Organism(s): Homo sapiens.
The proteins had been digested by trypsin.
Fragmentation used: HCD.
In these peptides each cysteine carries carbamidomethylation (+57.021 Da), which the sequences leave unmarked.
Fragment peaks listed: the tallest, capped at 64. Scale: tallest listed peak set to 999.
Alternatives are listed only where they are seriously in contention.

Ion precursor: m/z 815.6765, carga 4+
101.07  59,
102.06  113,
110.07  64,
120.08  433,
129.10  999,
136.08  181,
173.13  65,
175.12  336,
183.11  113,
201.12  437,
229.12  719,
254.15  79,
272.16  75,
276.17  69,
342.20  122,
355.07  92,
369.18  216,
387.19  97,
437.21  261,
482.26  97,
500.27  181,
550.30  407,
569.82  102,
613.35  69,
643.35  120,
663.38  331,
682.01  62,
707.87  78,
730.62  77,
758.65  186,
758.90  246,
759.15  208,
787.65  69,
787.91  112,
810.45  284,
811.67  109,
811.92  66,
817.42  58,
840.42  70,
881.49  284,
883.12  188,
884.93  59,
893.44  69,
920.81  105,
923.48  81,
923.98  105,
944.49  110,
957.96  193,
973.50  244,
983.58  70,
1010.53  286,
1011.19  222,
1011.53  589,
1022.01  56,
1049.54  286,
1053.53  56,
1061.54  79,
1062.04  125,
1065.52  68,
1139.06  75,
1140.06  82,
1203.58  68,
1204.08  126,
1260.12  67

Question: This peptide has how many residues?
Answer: 27 residues in total.

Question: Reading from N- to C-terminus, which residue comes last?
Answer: R, arginine.

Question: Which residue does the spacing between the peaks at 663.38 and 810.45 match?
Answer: A gap of 147.07 fits phenylalanine (F), residue mass 147.07.

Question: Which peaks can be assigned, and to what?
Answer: {"b(2)": 229.12, "y(25)+++ isotope": 1011.53, "a(2)": 201.12, "imm(F)": 120.08, "y(4)": 550.30, "y(1)": 175.12, "y(5)": 663.38, "y(8)": 1010.53, "y(26)+++": 1049.54, "y(6)": 810.45, "y(7)": 881.49, "y(3)": 437.21, "y(25)++++ isotope": 758.90, "y(24)+++": 973.50, "y(25)+++": 1011.19, "y(25)++++ 2nd isotope": 759.15, "y(15)++": 957.96, "y(21)+++": 883.12, "y(25)++++": 758.65, "b(5)": 500.27, "y(19)++ isotope": 1204.08, "b(18)++ isotope": 1062.04, "b(3)": 342.20, "y(10)++": 643.35, "imm(E)": 102.06, "y(23)+++": 944.49, "y(22)+++": 920.81, "b(16)++ isotope": 923.98, "y(9)++": 569.82, "internal DLSA": 387.19, "b(5)-H2O": 482.26, "b(16)++": 923.48, "internal LSA-H2O": 254.15, "b(18)++": 1061.54, "y(11)++": 707.87, "y(18)++": 1139.06, "internal LSA": 272.16, "b(9)": 983.58, "y(20)+++": 840.42, "internal FK": 276.17, "y(14)++": 893.44, "b(6)": 613.35, "y(17)++": 1065.52, "y(19)++": 1203.58, "y(20)++": 1260.12, "imm(Q)": 101.07, "y(14)-NH3++": 884.93, "b(21)+++": 817.42, "y(16)++": 1022.01}

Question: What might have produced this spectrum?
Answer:
1. IDLSAIKIEFSKEQQDEFKEAFLLFDR	near certain, 99%